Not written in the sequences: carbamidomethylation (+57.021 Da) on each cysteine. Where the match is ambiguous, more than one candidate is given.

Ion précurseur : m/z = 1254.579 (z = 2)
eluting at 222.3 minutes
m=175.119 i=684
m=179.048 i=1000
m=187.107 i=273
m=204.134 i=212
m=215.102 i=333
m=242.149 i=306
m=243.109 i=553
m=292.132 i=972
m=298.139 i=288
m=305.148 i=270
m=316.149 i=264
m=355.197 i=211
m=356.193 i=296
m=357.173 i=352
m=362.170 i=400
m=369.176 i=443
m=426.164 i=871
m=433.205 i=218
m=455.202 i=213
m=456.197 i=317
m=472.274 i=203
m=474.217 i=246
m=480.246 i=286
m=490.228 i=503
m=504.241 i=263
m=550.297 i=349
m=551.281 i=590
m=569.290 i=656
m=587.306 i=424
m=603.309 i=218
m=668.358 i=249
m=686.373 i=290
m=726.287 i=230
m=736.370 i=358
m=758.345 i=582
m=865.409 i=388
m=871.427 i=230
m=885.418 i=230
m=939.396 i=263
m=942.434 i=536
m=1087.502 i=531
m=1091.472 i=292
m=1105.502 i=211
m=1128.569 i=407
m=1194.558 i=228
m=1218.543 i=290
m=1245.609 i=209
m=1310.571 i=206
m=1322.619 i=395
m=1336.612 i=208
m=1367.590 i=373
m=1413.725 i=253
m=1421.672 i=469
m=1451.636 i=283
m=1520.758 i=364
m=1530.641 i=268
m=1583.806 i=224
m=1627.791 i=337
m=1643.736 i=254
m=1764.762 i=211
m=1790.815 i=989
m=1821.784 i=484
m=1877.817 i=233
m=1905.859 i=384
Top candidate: DVFAGIDPELDEDQVEWGAFQK [99%]
Modified residues: none
Elemental formula: C113H162N26O39
Bonds covered: 11 of 21
Order not shown by the fragments: D1-V2, P8-L10, E12-V15, G18-K22
Interpreted peaks: y5 (550.297), y6 (736.370), y7 (865.409), y11 (1336.612), y12 (1451.636), y15 (1790.815), b2 (215.102), b3 (362.170), b4 (433.205), b5 (490.228), b6 (603.309), b15 (1643.736), a2 (187.107), internal-AGI (242.149), internal-QVE (357.173)

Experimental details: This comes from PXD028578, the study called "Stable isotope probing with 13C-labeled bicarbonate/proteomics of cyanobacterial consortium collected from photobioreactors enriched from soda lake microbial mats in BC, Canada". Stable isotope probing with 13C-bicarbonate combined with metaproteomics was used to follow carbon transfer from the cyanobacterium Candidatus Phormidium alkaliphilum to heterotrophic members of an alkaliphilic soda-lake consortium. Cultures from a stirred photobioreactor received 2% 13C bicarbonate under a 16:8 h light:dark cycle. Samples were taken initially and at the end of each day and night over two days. Recorded for this sample: organism: cyanobacterial consortium (Candidatus Phormidium alkaliphilum with heterotrophic bacteria); material: cell pellet; treatment: 13C-bicarbonate (2% 13C); setting: stirred photobioreactor, 16:8 h light:dark. For digestion, trypsin was used. Mass spectrometer: Q Exactive. Fragmentation method: HCD.